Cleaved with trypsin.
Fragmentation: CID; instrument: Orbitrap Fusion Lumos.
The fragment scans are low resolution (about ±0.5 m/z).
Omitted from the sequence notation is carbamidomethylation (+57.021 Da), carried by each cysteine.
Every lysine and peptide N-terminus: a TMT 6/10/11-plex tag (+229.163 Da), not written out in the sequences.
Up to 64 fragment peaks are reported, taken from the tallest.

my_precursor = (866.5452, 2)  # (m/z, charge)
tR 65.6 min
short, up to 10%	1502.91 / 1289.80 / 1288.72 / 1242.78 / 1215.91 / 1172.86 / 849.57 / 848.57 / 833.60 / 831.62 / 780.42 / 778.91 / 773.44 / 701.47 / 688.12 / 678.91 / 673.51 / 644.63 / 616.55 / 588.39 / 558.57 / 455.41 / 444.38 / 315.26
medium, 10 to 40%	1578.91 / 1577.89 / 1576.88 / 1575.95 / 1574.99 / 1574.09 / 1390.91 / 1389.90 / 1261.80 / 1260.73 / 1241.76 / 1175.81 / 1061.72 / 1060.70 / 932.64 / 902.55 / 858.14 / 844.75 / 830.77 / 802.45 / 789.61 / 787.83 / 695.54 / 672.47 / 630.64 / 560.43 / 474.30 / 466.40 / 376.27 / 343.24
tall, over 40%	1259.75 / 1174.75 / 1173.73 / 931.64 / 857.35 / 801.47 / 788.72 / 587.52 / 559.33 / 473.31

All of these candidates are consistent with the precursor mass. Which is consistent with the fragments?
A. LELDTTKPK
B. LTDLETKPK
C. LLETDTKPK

LTDLETKPK, listed as B. Matched ions (b and y): 14 for A, 21 for B and 13 for C.

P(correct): 99%
Peak annotations: [(473.31, "y2"), (559.33, "b3"), (1173.73, "y6"), (1259.75, "b7"), (931.64, "y4"), (1174.75, "y6 isotope"), (857.35, "precursor-H2O(2+)"), (587.52, "y6(2+)"), (801.47, "b5"), (1260.73, "b7 isotope"), (474.30, "y2 isotope"), (560.43, "b3 isotope"), (1060.70, "y5"), (630.64, "b7(2+)"), (932.64, "y4 isotope"), (672.47, "b4"), (1389.90, "y8"), (695.54, "y8(2+)"), (343.24, "b1"), (376.27, "y1"), (1061.72, "y5 isotope"), (1241.76, "b7-H2O"), (802.45, "b5 isotope"), (830.77, "y3"), (902.55, "b6"), (466.40, "y4(2+)"), (444.38, "b2"), (1288.72, "y7"), (831.62, "y3 isotope"), (315.26, "a1"), (1289.80, "y7 isotope"), (773.44, "a5"), (455.41, "y2-H2O"), (678.91, "b8(2+)")]